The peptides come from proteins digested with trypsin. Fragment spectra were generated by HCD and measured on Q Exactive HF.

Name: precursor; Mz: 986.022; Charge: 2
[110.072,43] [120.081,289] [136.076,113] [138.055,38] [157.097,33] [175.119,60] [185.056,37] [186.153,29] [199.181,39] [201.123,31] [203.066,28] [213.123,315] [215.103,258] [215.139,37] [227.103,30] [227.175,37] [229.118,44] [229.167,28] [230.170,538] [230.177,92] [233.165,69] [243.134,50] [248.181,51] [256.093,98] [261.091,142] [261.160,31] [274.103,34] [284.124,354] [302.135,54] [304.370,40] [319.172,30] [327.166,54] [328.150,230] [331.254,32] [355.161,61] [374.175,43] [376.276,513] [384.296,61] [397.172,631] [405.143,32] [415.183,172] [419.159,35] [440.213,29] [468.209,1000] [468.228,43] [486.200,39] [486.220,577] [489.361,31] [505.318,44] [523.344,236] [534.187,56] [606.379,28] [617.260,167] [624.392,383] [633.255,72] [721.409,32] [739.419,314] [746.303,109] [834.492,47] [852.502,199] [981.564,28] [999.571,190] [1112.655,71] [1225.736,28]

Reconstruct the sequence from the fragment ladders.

A neutral mass of 1970.029 Da follows from the precursor at m/z 986.022 with charge 2+.

y ladder, read from the C-terminal end, beginning with water plus a proton (19.018):
y1 376.276: +357.258 = K(+229.16)
y2 523.344: +147.068 = F
y3 624.392: +101.048 = T
y4 739.419: +115.027 = D
y5 852.502: +113.083 = L/I
y6 999.571: +147.069 = F
y7 1112.655: +113.084 = L/I
y8 1225.736: +113.081 = L/I
From the last y ion up to MH+: 745.30 = a stretch that the mass alone does not identify

b series, N-terminal residue first, counted from a proton (1.007):
b 213.123: +212.116 = a stretch that the mass alone does not identify
b 328.150: +115.027 = D
b 415.183: +87.033 = S
b 486.220: +71.037 = A
b 617.260: +131.040 = M
b 746.303: +129.043 = E

Partial sequence: (212.116 Da)DSAMELLFLDTFK(tmt). Any L could be I.

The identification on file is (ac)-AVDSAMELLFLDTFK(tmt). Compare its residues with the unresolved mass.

The gap of 212.116 is (ac)-AV, calculated 212.116.
Total: 1970.027 Da calculated, 1970.029 Da from the precursor.

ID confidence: 99%
Ion assignments: 376.276 (y1), 523.344 (y2), 624.392 (y3), 739.419 (y4), 852.502 (y5), 999.571 (y6), 1112.655 (y7), 1225.736 (y8), 213.123 (b2), 328.150 (b3), 415.183 (b4), 486.220 (b5), 617.260 (b6), 746.303 (b7), 606.379 (y3-H2O), 721.409 (y4-H2O), 834.492 (y5-H2O), 981.564 (y6-H2O), 397.172 (b4-H2O), 468.209 (b5-H2O), 185.056 (DS-H2O internal), 199.181 (LL-CO internal), 201.123 (LD-CO internal), 203.066 (DS internal), 215.103 (VD internal), 215.139 (EL-CO internal), 227.175 (LL internal), 229.118 (LD internal), 233.165 (LF-CO internal), 243.134 (EL internal), 256.093 (DSA-H2O internal), 261.091 (ME internal), 261.160 (LF internal), 274.103 (DSA internal), 284.124 (VDS-H2O internal), 302.135 (VDS internal), 374.175 (MEL internal), 405.143 (DSAM internal), 419.159 (SAME internal), 120.081 (F immonium), 230.170 (cleaved tag)